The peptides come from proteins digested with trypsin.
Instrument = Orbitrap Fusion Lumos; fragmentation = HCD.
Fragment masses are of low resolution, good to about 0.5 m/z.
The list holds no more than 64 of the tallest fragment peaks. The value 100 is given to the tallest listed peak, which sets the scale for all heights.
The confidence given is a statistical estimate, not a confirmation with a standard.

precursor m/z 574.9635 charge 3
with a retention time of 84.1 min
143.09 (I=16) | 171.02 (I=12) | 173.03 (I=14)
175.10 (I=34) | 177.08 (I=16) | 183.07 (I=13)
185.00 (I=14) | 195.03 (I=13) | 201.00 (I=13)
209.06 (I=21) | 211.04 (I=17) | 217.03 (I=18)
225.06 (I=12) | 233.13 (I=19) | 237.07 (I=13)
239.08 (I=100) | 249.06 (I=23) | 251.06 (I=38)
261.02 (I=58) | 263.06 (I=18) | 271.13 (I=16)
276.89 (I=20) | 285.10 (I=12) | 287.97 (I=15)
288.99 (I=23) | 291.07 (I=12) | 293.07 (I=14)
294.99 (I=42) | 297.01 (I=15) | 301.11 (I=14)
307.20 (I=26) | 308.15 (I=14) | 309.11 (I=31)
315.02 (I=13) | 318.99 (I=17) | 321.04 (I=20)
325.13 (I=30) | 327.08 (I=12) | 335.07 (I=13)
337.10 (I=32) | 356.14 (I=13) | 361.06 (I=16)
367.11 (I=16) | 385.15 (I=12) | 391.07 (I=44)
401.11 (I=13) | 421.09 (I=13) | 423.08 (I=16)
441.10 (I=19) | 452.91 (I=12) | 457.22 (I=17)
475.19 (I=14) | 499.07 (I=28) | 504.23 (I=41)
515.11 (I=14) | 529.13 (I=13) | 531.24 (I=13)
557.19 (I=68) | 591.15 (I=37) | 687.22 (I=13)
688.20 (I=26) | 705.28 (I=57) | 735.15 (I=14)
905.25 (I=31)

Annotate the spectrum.
175.10 → y1+
287.97 → y2+
391.07 → y3+
504.23 → y4+
591.15 → y5+
705.28 → y6+
261.02 → b2+
367.11 → b6++
905.25 → b8+
688.20 → y6-NH3+
233.13 → a2+
441.10 → a4+
687.22 → y6-H2O+ or y12-H2O++

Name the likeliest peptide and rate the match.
{"IFAHTYDGLNSLCLR": "99%"}